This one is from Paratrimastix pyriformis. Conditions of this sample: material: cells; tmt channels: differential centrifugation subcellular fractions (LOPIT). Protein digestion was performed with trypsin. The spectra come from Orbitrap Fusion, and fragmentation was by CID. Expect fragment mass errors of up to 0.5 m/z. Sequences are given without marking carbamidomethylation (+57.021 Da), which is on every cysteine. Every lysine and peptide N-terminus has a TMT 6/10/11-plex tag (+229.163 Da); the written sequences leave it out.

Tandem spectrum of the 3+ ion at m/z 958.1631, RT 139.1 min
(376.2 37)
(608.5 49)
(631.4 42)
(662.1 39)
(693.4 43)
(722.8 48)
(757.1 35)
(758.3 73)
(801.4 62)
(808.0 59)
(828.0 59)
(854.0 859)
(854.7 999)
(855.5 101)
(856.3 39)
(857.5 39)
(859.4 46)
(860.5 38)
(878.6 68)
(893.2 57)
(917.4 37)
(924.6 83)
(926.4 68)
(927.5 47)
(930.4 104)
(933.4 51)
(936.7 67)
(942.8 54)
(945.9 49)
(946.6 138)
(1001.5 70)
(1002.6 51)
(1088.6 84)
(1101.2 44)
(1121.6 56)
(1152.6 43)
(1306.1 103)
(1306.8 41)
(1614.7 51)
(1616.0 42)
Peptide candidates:
1) DEITIEGNDIDAVGLSAAQ(deam)VQQISR: more likely than not, 80%
Fragment ions:
y5 631.4
b12^2+ 758.3
b5 801.4
b13^2+ 808.0
y7 859.4
y8 or b6 930.4
y9 1001.5
y9 M+1 1002.6
y10 1088.6
b20^2+ 1121.6
b23^2+ 1306.1
b13 1614.7